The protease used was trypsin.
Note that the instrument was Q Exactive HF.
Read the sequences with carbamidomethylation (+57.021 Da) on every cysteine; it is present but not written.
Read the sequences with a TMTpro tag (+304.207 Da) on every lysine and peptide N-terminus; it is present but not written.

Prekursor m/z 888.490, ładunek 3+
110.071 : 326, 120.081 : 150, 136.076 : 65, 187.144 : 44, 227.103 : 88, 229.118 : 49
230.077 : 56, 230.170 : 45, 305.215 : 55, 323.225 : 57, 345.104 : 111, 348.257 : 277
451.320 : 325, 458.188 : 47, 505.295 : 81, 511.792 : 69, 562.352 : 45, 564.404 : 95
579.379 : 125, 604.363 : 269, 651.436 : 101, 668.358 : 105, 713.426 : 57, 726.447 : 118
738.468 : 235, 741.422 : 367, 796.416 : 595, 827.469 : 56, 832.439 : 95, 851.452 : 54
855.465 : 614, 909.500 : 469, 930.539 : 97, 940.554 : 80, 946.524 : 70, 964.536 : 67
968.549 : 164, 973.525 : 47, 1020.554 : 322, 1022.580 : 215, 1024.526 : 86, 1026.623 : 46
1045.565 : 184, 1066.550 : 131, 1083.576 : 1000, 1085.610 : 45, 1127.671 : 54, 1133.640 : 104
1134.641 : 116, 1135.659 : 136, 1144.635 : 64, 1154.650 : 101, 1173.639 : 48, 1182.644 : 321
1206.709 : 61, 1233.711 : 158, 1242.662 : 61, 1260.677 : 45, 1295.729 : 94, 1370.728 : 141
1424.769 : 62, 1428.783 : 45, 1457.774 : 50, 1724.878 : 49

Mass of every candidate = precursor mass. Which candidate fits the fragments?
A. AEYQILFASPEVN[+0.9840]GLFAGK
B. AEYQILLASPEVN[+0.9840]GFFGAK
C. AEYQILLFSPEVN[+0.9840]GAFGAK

The answer is B. The b and y ion matches total 9 for A, 14 for B and 9 for C.

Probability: 0.99
Ions assigned: 451.320 y1, 579.379 y3, 726.447 y4, 930.539 y6, 1045.565 y7, 1144.635 y8, 1370.728 y10, 505.295 b2, 668.358 b3, 796.416 b4, 909.500 b5, 1022.580 b6, 1135.659 b7, 1206.709 b8, 562.352 y3-NH3, 348.257 a1, 120.081 immonium F, 136.076 immonium Y, 305.215 cleaved tag